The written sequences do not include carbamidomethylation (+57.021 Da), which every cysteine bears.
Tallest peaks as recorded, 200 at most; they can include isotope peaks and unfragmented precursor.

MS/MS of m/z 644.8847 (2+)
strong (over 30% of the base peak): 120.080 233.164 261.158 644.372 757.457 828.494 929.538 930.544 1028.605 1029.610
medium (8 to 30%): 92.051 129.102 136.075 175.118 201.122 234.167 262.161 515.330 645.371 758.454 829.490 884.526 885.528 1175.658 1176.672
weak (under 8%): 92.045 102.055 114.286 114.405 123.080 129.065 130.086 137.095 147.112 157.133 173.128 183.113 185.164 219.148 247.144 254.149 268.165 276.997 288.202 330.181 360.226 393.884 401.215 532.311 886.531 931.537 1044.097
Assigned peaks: none made
Assignment: not identified
Observed mass: 1287.755 Da

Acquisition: Sample details: organism: bacterioplankton community (unclassified bacteria); material: seawater, 0.2-3 µm filter fraction (free-living bacteria); setting: coastal North Sea, 1 m depth, spring phytoplankton bloom; time: sampling day 7; time of day: 9 pm (late); fraction: gel slice 19. The proteins had been digested by trypsin. Instrument: Q Exactive, HCD.